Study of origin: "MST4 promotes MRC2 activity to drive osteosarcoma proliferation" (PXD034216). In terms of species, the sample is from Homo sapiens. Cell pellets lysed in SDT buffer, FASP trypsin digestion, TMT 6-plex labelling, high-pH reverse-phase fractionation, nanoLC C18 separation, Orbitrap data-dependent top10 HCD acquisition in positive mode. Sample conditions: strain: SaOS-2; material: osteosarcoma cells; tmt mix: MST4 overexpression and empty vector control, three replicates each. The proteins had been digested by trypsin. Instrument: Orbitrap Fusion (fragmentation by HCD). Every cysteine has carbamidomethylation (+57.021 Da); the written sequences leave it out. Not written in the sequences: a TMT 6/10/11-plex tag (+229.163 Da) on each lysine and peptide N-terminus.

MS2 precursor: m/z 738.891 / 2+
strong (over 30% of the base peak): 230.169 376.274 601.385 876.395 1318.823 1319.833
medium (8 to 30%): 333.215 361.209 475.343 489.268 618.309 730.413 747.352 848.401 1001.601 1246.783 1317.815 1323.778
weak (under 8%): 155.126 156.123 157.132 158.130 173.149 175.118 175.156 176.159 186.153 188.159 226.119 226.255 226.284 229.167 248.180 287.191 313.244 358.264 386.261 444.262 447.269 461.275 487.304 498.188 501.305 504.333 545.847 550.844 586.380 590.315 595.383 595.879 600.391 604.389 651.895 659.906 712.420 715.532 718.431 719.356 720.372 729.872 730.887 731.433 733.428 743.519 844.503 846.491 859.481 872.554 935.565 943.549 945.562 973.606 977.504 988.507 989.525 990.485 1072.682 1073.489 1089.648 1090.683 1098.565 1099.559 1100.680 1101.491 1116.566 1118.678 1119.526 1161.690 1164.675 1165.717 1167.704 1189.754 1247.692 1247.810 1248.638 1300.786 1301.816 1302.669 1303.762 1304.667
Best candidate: MQEEEPQK (confidence 0.99)
Modifications: only the fixed ones; Chemical formula: C57[13C]8H107N13[15N]2O21S; Calculated mass: 1475.7696 Da; Explained intensity: 47%; Bond coverage: 7 of 7; Protein: Intersectin-2 (ITSN2, Q9NZM3); Position in protein: 350-357; Neutral mass: 1475.767 Da
Annotation: 230.17: tag ion | 333.22: a1 | 358.26: y1-18 | 361.21: b1 | 376.27: y1 | 461.28: a2 | 487.30: y2-17 | 489.27: b2 | 504.33: y2 | 590.32: a3 | 601.39: y3 | 618.31: b3 | 712.42: y4-18 | 719.36: a4 | 747.35: b4 | 848.40: a5 | 876.40: b5 | 988.51: y6 | 1098.57: y7-18 | 1116.57: y7